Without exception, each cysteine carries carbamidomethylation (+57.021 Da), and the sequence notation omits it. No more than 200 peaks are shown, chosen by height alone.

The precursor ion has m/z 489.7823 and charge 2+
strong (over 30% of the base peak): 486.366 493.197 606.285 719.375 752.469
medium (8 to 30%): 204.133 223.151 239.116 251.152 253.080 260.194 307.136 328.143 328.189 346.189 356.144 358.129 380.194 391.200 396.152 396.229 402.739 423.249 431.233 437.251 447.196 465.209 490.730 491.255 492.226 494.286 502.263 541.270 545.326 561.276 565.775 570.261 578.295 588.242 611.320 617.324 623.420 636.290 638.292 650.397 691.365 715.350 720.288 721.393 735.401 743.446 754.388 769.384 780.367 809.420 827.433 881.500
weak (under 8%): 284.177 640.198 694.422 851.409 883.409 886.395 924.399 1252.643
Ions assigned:
- 260.194: y2
- 486.366: y4
- 623.420: y5
- 752.469: y6
- 881.500: y7
- 356.144: b3
- 493.197: b4
- 606.285: b5
- 719.375: b6
- 328.143: a3
- 465.209: a4
- 380.194: int EHL
- 396.152: int EEH
First choice: PEEHLILK (confidence 99%)
Mods: none
Elemental formula: C45H75N11O13
Calculated monoisotopic mass: 977.5546 Da
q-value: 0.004
Species: Mus musculus
Neutral mass: 977.550 Da
Peptide ends: one end was not made by the enzyme
Stretches of unproven order: L7-K8

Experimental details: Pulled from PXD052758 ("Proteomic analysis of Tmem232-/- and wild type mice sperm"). Organism(s): Mus musculus. Conditions of this sample: material: sperm from caudal epididymis; time: 8 weeks old; multiplexed genotypes: Tmem232 knockout and wild type. Proteins were cut into peptides with trypsin. Data were collected on timsTOF Pro. Fragments with a clear isotope pattern were recalculated as singly charged ions.